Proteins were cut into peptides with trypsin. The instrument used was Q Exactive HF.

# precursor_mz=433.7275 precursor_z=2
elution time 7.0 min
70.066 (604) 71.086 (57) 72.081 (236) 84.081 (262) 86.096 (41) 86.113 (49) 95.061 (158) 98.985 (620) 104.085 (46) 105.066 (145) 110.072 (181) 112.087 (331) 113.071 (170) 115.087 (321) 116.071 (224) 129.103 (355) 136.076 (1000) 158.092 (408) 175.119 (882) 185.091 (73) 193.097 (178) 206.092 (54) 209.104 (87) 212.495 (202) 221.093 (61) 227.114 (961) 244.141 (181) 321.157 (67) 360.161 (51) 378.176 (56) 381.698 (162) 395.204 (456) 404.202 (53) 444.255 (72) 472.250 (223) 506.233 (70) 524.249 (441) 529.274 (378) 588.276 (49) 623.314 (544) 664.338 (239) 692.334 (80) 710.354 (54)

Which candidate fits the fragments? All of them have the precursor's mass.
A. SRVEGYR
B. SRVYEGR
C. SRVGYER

The answer is A.

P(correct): 99%
Assigned peaks: [(72.08, "immonium V"), (112.09, "immonium R-NH3"), (136.08, "immonium Y"), (158.09, "y1-NH3"), (175.12, "y1"), (193.10, "internal GY-CO"), (221.09, "internal GY"), (227.11, "b2-NH3"), (244.14, "b2"), (321.16, "y2-NH3"), (378.18, "y3-NH3"), (381.70, "y6-NH3++"), (395.20, "y3"), (444.26, "a4"), (472.25, "b4"), (506.23, "y4-H2O"), (524.25, "y4"), (529.27, "b5"), (623.31, "y5"), (664.34, "a6"), (692.33, "b6")]